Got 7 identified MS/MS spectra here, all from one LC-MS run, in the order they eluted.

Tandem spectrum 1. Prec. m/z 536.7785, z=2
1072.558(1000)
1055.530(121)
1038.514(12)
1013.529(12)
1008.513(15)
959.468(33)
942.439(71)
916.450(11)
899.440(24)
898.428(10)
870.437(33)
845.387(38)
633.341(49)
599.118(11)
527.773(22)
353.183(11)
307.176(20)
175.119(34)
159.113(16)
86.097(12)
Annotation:
175.119  y1+ +R
633.341  y5+
959.468  y8+ +PND
898.428  b8+
845.387  y7-NH3+
942.439  y8-NH3+
307.176  b3-H2O+
870.437  a8+
527.773  prec-H2O++
86.097  imm(L/I)
Best match: LPNDRSSQR (good)

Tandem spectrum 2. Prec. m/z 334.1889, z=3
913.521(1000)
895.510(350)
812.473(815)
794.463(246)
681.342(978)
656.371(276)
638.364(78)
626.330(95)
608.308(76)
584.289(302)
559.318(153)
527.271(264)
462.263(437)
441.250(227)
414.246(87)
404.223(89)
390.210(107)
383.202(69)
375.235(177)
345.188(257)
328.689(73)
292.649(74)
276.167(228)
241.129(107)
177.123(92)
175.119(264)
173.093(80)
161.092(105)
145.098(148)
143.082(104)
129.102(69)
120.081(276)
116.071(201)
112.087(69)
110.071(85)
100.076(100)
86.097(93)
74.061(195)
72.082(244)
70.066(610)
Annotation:
175.119  y1+ +R
276.167  y2+ +T
375.235  y3+ +V
462.263  y4+ +S
559.318  y5+ +P
656.371  y6+ +P
328.689  y6++
812.473  y7+ +R
913.521  y8+ +T
345.188  b3+ +STR
626.330  b6+ +PPS
638.364  y6-H2O+
794.463  y7-H2O+
895.510  y8-H2O+
608.308  b6-H2O+
161.092  a2+
70.066  imm(P)
72.082  imm(V)
74.061  imm(T)
112.087  imm(R-NH3)
Best match: STRPPSVTR (firm)
Likely also present: ATFPGHSQR [z=3] - b2+ 173.093, y3+ 390.210, y4+ 527.271, y5+ 584.289, y6+ 681.342

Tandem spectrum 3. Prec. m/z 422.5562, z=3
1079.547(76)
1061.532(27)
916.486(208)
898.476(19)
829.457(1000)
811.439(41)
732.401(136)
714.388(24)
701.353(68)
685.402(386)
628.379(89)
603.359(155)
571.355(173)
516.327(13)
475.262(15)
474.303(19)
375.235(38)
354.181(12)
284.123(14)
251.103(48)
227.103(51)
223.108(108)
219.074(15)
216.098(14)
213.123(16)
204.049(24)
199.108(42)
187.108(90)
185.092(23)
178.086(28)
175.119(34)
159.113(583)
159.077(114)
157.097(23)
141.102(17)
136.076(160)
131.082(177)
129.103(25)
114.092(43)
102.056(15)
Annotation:
516.327  y4+
603.359  y5+ +S
732.401  y6+ +E
829.457  y7+ +P
916.486  y8+ +S
1079.547  y9+ +Y
187.108  b2+ +SV
129.103  y1-H2O+
714.388  y6-H2O+
811.439  y7-H2O+
898.476  y8-H2O+
1061.532  y9-H2O+
159.113  a2+
157.097  int(SP-CO)
185.092  int(SP)
199.108  int(PE-CO)
223.108  int(YS-CO)
227.103  int(PE)
251.103  int(YS)
102.056  imm(E)
136.076  imm(Y)
Best match: SVYSPESNVRK (firm)

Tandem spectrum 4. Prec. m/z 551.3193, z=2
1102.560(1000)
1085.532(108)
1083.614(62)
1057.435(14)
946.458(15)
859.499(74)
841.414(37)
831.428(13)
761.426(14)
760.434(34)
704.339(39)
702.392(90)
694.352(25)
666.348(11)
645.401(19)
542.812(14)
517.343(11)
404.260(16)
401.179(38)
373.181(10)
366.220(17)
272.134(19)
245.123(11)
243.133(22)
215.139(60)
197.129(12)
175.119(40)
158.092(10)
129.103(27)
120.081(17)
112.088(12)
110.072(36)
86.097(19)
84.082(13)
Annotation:
175.119  y1+ +R
404.260  y3+ +KT
517.343  y4+ +I
645.401  y5+ +Q
760.434  y6+ +D
859.499  y7+ +V
243.133  b2+ +EI
158.092  y1-NH3+
215.139  a2+
84.082  imm(K-NH3)
86.097  imm(L/I)
112.088  imm(R-NH3)
Best match: EIVDQIKTR (firm)

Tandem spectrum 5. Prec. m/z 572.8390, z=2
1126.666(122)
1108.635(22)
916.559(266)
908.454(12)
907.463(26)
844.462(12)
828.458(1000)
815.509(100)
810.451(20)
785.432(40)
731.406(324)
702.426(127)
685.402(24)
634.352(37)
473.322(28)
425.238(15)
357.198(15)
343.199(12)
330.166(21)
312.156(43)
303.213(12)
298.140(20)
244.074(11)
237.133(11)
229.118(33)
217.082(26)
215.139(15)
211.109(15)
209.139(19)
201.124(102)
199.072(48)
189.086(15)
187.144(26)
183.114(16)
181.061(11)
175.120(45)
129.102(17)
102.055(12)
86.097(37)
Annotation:
175.120  y1+ +R
303.213  y2+ +K
473.322  y4+ +GI
702.426  y6+ +QT
815.509  y7+ +L
916.559  y8+ +T
229.118  b2+ +EV
330.166  b3+ +T
685.402  y6-NH3+
343.199  y6-NH3++
211.109  b2-H2O+
312.156  b3-H2O+
425.238  b4-H2O+
102.055  a1+
201.124  a2+
86.097  imm(L/I)
Best match: EVTLQTGIKR (firm)

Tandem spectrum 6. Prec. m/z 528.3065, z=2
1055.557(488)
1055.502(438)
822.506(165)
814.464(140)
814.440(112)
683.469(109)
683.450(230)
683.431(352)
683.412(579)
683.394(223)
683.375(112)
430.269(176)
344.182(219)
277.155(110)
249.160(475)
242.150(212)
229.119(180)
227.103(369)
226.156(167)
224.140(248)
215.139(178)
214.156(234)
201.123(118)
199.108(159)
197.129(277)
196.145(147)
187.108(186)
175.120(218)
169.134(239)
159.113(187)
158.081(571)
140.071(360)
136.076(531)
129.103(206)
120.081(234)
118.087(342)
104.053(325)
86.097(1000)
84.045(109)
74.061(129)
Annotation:
175.120  y1+ +R
683.412  y6+
814.464  y7+ +M
242.150  b2+ +QL
224.140  b2-H2O+
214.156  a2+
84.045  imm(Q-NH3)
86.097  imm(L/I)
104.053  imm(M)
Best match: QLMPALVQR (good)

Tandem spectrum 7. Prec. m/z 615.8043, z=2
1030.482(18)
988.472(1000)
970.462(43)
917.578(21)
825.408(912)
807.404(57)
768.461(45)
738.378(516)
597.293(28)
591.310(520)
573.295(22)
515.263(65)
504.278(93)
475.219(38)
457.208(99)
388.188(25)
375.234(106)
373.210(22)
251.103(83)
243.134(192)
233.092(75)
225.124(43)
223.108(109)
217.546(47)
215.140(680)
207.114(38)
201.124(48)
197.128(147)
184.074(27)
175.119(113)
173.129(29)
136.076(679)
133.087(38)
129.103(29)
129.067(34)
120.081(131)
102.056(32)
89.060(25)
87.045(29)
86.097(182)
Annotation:
175.119  y1+ +R
375.234  y3+ +SL
504.278  y4+ +E
591.310  y5+ +S
738.378  y6+ +F
825.408  y7+ +S
988.472  y8+ +Y
243.134  b2+ +EI
573.295  y5-H2O+
807.404  y7-H2O+
970.462  y8-H2O+
225.124  b2-H2O+
388.188  b3-H2O+
475.219  b4-H2O+
102.056  a1+
215.140  a2+
173.129  int(SL-CO)
201.124  int(SL)
223.108  int(YS-CO)
233.092  int(YS-H2O)
251.103  int(YS)
86.097  imm(L/I)
120.081  imm(F)
136.076  imm(Y)
Best match: EIYSFSESLR (firm)

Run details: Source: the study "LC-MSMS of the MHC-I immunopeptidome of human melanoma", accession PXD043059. The sample material stems from Homo sapiens. The sample: extract: MHC class I immunoprecipitated peptides. Protease digestion: not performed. Instrument | orbitrap.